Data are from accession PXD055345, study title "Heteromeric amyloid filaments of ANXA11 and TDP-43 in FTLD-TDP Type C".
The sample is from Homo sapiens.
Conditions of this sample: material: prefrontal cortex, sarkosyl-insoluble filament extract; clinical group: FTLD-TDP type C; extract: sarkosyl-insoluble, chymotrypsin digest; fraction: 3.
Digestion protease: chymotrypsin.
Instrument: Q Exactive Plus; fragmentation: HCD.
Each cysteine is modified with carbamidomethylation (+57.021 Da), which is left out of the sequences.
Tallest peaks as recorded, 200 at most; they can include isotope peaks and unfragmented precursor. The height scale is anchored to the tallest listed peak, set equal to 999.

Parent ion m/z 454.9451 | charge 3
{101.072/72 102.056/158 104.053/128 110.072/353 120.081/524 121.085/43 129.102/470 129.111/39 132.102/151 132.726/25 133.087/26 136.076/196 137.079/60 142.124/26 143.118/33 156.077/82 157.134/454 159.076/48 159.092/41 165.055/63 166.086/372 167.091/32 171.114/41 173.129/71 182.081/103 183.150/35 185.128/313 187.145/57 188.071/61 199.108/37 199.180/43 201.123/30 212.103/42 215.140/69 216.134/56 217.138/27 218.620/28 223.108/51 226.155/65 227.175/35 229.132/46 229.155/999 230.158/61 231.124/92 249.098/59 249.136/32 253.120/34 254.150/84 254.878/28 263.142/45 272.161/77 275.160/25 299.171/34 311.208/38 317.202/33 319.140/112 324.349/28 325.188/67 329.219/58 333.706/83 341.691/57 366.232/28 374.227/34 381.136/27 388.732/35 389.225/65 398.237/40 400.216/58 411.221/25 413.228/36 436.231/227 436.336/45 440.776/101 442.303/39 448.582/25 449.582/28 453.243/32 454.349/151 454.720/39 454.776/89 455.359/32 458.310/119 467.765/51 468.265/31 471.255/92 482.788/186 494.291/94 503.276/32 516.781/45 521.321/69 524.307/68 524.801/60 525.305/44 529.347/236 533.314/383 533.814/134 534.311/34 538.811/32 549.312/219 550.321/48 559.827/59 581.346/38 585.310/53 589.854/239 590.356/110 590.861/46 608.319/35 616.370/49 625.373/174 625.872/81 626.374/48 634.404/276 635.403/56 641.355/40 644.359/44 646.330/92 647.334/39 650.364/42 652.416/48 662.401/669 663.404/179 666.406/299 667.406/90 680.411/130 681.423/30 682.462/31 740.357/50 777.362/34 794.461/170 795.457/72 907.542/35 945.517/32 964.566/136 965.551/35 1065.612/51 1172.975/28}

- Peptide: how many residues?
  13 residues long.

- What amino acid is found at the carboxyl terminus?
  L/I = leucine or isoleucine.

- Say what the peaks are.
  imm Q at 101.07 | imm H at 110.07 | y1 at 132.10 | a2 at 157.13 | b2 at 185.13 | y2-H2O at 227.18 | internal LTG-H2O at 254.15 | internal LTG at 272.16 | internal GLQ at 299.17 | y6-NH3^2 at 325.19 | y6^2 at 333.71 | y7-NH3^2 at 389.23 | internal GLQH at 436.23 | y4 at 458.31 | y9^2 at 482.79 | y10-H2O^2 at 524.31 | y10-NH3^2 at 524.80 | y10-NH3^2 13C at 525.31 | y5 at 529.35 | y10^2 at 533.31 | y10^2 13C at 533.81 | y10^2 13C2 at 534.31 | b11^2 at 559.83 | y11-NH3^2 at 581.35 | y11^2 at 589.85 | y11^2 13C at 590.36 | y11^2 13C2 at 590.86 | b12^2 at 616.37 | y12^2 at 625.37 | y12^2 13C at 625.87 | y12^2 13C2 at 626.37 | y6 at 666.41 | y6 13C at 667.41 | y7 at 794.46 | y8 at 907.54 | b10-NH3 at 945.52 | y9 at 964.57 | y10 at 1065.61

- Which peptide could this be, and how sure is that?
  IALTGLQHAGRIL [very strong, 99%]

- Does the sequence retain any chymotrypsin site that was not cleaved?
  2 altogether: after L3 and L6.

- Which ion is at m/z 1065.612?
  The signal at m/z 1065.612 corresponds to y10, namely the last 10 residues (TGLQHAGRIL), charge 1+.

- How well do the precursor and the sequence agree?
  With a calculated m/z of 454.9454, the error comes to -0.6 ppm.